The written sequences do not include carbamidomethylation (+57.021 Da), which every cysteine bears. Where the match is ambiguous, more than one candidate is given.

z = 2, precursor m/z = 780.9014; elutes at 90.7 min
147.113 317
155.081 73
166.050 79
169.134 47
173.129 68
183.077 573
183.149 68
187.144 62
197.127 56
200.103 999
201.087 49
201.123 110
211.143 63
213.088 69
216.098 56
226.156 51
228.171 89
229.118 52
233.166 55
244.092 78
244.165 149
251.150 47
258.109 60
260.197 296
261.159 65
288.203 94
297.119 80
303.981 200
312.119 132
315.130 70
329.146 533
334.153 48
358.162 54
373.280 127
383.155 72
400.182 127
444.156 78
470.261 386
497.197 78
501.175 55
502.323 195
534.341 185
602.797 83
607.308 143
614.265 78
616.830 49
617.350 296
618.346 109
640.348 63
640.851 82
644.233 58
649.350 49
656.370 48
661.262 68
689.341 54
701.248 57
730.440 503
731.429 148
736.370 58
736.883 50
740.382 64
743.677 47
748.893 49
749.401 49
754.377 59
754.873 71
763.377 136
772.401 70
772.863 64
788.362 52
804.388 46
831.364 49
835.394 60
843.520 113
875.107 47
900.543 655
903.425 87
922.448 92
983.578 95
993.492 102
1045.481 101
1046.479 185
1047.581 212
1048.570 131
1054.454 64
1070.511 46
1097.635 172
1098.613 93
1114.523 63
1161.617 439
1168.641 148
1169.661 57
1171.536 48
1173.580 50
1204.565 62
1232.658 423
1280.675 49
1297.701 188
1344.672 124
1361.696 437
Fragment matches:
147.11	y1 +K
260.20	y2 +L
373.28	y3 +I
502.32	y4 +E
617.35	y5 +D
730.44	y6 +L
843.52	y7 +L
900.54	y8 +G
1047.58	y9 +M[Oxidation]
1161.62	y10 +N
1232.66	y11 +A
616.83	y11^2
1361.70	y12 +E
200.10	b2 +AQ
329.15	b3 +E
400.18	b4 +A
661.26	b6 +NM[Oxidation]
831.36	b8 +GL
983.58	y9-CH4SO
1297.70	y12-CH4SO
1344.67	y12-NH3
736.37	y13-H2O^2
183.08	b2-NH3
312.12	b3-NH3
383.16	b4-NH3
497.20	b5-NH3
644.23	b6-NH3
701.25	b7-NH3
201.09	internal EA
201.12	internal LD-CO
229.12	internal LD
258.11	internal QE
297.12	internal EAN-H2O
315.13	internal EAN
358.16	internal LDE
Interpretation: AQEANM[Oxidation]GLLDEILK, 0.99
Modified residues: oxidation on M6 | Elemental formula: C66H113N17O24S | Calculated mass: 1559.7865 Da | Backbone bonds with an ion: 12 of 13 | Source protein: Alpha-aminoadipic semialdehyde synthase, mitochondrial (AASS, A8E657) | Residues: 115-128 | Taxon: Bos taurus

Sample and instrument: The analysed material came from Bos taurus. Sample details: material: testes parenchyma. Cleaved with trypsin. Setup: Q Exactive, HCD.